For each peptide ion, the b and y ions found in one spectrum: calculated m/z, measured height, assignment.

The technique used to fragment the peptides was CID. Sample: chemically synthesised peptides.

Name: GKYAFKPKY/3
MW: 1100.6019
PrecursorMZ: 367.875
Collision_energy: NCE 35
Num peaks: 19
182.081 30 y1
186.124 28 b2
204.118 6 y3²⁺
268.166 3 y4²⁺
310.176 3 y2
341.700 5 y5²⁺
348.197 12 b6²⁺
349.187 11 b3
377.218 5 y6²⁺
407.229 75 y3
420.224 12 b4
458.750 100 y7²⁺
460.771 40 b8²⁺
522.797 2 y8²⁺
535.324 8 y4
567.293 26 b5
682.392 11 y5
695.388 3 b6
753.429 10 y6

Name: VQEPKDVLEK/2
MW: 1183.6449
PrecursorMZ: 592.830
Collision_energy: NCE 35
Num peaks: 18
228.134 24 b2
276.155 5 y2
357.177 21 b3
389.239 5 y3
414.745 5 y7²⁺
479.266 3 y8²⁺
488.308 28 y4
519.777 2 b9²⁺
543.295 17 y9²⁺
582.325 2 b5
603.335 5 y5
697.352 19 b6
731.430 3 y6
796.420 5 b7
828.483 100 y7
909.504 8 b8
957.525 51 y8
1038.547 14 b9

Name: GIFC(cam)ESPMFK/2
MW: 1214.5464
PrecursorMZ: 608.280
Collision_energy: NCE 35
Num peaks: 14
294.181 4 y2
318.181 3 b3
425.222 2 y3
449.694 2 y7²⁺
478.212 4 b4
522.274 16 y4
523.228 100 y8²⁺
579.770 37 y9²⁺
694.286 10 b6
738.349 14 y6
898.380 18 y7
922.380 4 b8
1045.448 9 y8
1069.448 8 b9

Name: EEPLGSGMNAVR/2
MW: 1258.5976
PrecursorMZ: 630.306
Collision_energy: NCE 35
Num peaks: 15
259.092 2 b2
274.187 2 y2
345.224 2 y3
459.267 4 y4
469.229 1 b4
501.263 100 y10²⁺
526.251 2 b5
590.308 2 y5
613.283 3 b6
647.329 13 y6
734.361 6 y7
791.383 15 y8
904.467 1 y9
1001.520 9 y10
1085.493 1 b11

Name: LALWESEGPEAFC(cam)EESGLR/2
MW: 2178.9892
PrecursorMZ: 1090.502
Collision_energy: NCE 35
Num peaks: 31
345.224 2 y3
432.257 6 y4
484.292 6 b4
561.299 6 y5
613.334 10 b5
690.342 11 y6
700.366 4 b6
784.338 6 y14²⁺
829.409 20 b7
848.860 2 y15²⁺
850.372 42 y7
886.430 18 b8
941.899 37 y16²⁺
997.441 43 y8
998.441 40 y17²⁺
1033.960 2 y18²⁺
1068.478 19 y9
1112.526 5 b10
1183.563 18 b11
1197.521 2 y10
1294.573 63 y11
1330.631 16 b12
1351.595 100 y12
1480.637 24 y13
1490.662 4 b13
1567.669 43 y14
1619.705 5 b14
1696.712 22 y15
1748.747 5 b15
1835.779 4 b16
1882.791 2 y16

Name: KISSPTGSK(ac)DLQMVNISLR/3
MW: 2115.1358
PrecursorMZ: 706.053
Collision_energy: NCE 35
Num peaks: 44
242.186 4 b2
288.203 18 y2
329.218 6 b3
336.190 3 b7²⁺
351.219 2 y6²⁺
375.235 64 y3
379.706 2 b8²⁺
416.250 22 b4
416.739 6 y7²⁺
464.759 5 b9²⁺
480.768 8 y8²⁺
488.319 28 y4
513.303 10 b5
522.272 12 b10²⁺
537.310 12 y9²⁺
578.814 31 b11²⁺
594.824 3 y10²⁺
602.362 100 y5
614.351 10 b6
642.843 32 b12²⁺
671.372 60 b7
679.877 11 y11²⁺
701.430 51 y6
723.393 3 y12²⁺
751.903 3 y13²⁺
758.404 57 b8
802.427 4 y14²⁺
814.919 13 b15²⁺
832.471 96 y7
850.954 26 y15²⁺
871.461 93 b16²⁺
894.470 7 y16²⁺
914.977 41 b17²⁺
928.510 13 b9
937.986 11 y17²⁺
960.530 56 y8
971.519 16 b18²⁺
994.528 4 y18²⁺
1043.537 19 b10
1073.614 5 y9
1156.621 21 b11
1188.641 6 y10
1284.679 7 b12
1415.720 2 b13

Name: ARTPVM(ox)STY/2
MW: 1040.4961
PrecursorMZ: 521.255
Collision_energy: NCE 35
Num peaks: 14
182.081 39 y1
228.146 13 b2
283.129 17 y2
329.193 14 b3
336.679 14 b6²⁺
370.161 21 y3
380.195 3 b7²⁺
430.718 97 b8²⁺
525.314 14 b5
672.350 59 b6
713.317 13 y6
759.382 21 b7
814.365 23 y7
860.429 100 b8

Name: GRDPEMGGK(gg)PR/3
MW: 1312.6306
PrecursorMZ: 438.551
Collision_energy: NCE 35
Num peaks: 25
175.119 4 y1
214.130 2 b2
257.658 16 y3²⁺
272.172 51 y2
278.130 7 b5²⁺
286.169 20 y4²⁺
314.680 57 y5²⁺
329.157 49 b3
343.650 26 b6²⁺
372.161 17 b7²⁺
380.200 85 y6²⁺
400.671 43 b8²⁺
426.210 25 b4
493.248 51 y8²⁺
514.310 10 y3
521.740 46 b9²⁺
550.761 3 y9²⁺
555.252 100 b5
570.267 6 b10²⁺
571.331 26 y4
628.353 76 y5
686.293 23 b6
743.314 9 b7
759.393 12 y6
800.336 2 b8

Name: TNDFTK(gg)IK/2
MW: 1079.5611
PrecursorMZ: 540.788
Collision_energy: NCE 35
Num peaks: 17
216.098 29 b2
260.197 19 y2
331.125 37 b3
375.729 3 y5²⁺
411.193 4 b6²⁺
433.243 15 y6²⁺
467.735 3 b7²⁺
478.193 25 b4
490.264 16 y7²⁺
502.335 35 y3
579.241 6 b5
603.382 57 y4
750.451 59 y5
821.379 15 b6
865.478 100 y6
934.463 27 b7
979.521 1 y7

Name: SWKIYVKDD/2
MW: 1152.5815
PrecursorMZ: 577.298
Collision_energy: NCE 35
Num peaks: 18
249.072 14 y2
274.119 31 b2
376.695 5 y6²⁺
377.167 39 y3
402.214 12 b3
440.742 58 y7²⁺
453.266 7 b7²⁺
476.235 30 y4
510.779 100 b8²⁺
515.298 52 b4
533.782 24 y8²⁺
639.298 85 y5
678.361 21 b5
752.383 85 y6
777.429 49 b6
880.477 66 y7
905.524 15 b7
1020.551 1 b8

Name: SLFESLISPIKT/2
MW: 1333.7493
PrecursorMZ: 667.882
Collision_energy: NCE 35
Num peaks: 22
201.123 2 b2
248.160 15 y2
329.710 1 y6²⁺
348.192 6 b3
458.297 42 y4
477.234 10 b4
545.329 100 y5
564.266 5 b5
567.824 34 y10²⁺
608.353 19 b11²⁺
624.366 4 y11²⁺
658.413 98 y6
677.350 19 b6
771.497 7 y7
790.435 93 b7
858.529 20 y8
877.467 32 b8
974.519 2 b9
987.572 12 y9
1087.603 41 b10
1134.641 18 y10
1215.698 12 b11

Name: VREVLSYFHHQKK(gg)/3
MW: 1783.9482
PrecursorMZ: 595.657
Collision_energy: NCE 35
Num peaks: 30
256.177 4 b2
261.156 39 y1
299.190 10 b5²⁺
327.688 25 y4²⁺
342.706 1 b6²⁺
385.219 8 b3
389.251 29 y2
396.217 45 y5²⁺
424.237 3 b7²⁺
469.751 19 y6²⁺
484.288 8 b4
497.771 2 b8²⁺
517.309 25 y3
551.283 15 y7²⁺
566.301 39 b9²⁺
634.830 27 b10²⁺
651.341 7 y9²⁺
654.368 100 y4
684.404 19 b6
698.860 67 b11²⁺
700.875 4 y10²⁺
762.907 50 b12²⁺
765.397 16 y11²⁺
791.427 29 y5
847.467 38 b7
938.495 5 y6
994.536 71 b8
1101.559 1 y7
1131.595 32 b9
1268.653 4 b10

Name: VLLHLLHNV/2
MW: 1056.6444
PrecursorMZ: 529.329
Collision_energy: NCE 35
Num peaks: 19
213.160 9 b2
232.129 7 y2
241.640 4 y4²⁺
326.244 2 b3
366.711 8 y6²⁺
369.188 11 y3
413.769 6 b7²⁺
423.253 34 y7²⁺
463.303 9 b4
470.790 100 b8²⁺
479.795 43 y8²⁺
482.272 13 y4
576.387 9 b5
595.356 11 y5
689.471 11 b6
732.415 14 y6
826.530 15 b7
845.499 14 y7
940.573 2 b8